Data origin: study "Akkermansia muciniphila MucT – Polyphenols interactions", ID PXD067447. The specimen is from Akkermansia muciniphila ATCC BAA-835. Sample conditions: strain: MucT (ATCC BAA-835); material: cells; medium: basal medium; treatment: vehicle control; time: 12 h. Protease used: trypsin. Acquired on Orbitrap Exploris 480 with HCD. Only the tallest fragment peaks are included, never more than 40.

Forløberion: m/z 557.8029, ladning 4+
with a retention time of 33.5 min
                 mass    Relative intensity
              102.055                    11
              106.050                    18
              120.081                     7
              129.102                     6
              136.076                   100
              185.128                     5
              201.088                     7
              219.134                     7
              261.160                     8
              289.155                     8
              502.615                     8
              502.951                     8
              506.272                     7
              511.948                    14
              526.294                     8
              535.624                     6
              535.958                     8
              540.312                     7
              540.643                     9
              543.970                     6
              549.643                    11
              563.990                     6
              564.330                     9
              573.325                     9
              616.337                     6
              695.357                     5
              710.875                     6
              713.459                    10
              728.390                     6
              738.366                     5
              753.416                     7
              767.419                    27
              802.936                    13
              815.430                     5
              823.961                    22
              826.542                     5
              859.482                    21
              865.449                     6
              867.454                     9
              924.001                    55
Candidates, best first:
1) SRLHYAHKELQGLLAEYLS (0.99)
Formula: C101H158N28O29
Monoisotopic mass: 2227.1750 Da
Precursor mass error: +3.4 ppm
Cleavages seen: 9 of 18
From protein: RNA polymerase, sigma-24 subunit, ECF subfamily (Amuc_0459, B2UNI5)
Position in protein: 181-199
Measured neutral mass: 2227.182 Da
Fragment assignments:
  102.055 E immonium
  106.050 y1
  136.076 Y immonium
  185.128 internal-LA
  201.088 internal-AE
  219.134 y2
  289.155 b7^3
  511.948 b13^3
  549.643 b14^3
  573.325 b15^3
  616.337 b16^3
  695.357 y6
  710.875 b12^2
  728.390 b6
  767.419 b13^2
  823.961 b14^2
  859.482 b15^2
  865.449 b7
  924.001 b16^2